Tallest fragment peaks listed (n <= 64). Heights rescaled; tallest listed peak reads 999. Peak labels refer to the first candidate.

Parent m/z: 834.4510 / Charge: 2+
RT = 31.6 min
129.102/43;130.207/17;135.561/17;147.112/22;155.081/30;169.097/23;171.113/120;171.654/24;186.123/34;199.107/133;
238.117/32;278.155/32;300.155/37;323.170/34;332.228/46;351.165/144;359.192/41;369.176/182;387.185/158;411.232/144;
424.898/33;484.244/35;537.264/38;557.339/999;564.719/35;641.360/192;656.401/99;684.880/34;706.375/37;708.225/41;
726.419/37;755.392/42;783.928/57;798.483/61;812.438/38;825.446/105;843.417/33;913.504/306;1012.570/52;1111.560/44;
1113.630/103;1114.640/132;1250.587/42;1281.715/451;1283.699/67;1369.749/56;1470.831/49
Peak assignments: 147.112 [y1]; 332.228 [y3]; 557.339 [y6]; 656.401 [y7]; 798.483 [y9]; 913.504 [y10]; 1012.570 [y11]; 1113.630 [y12]; 1281.715 [y14]; 641.360 [y14++]; 684.880 [y15++]; 783.928 [y17++]; 199.107 [b2]; 300.155 [b3]; 387.185 [b4]; 484.244 [b5]; 755.392 [b8]; 1111.560 [b12]; 129.102 [y1-H2O]; 369.176 [b4-H2O]; 537.264 [b6-H2O]; 171.113 [a2]; 359.192 [a4]; 825.446 [p-H2O++]; 155.081 [PG internal]; 169.097 [PA internal]; 186.123 [GK internal]; 411.232 [PGAGK internal]; 1114.640 [y12 isotope]
Rank 1: TPTSPATVDAAVPGAGKK (almost certain)
Elemental formula: C72H122N20O25 | Theoretical neutral mass: 1666.8890 Da | Explained intensity: 83% | Order taken from the database: P13-A15, G16-K17

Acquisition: Organism: Homo sapiens. MS/MS fragmentation: HCD.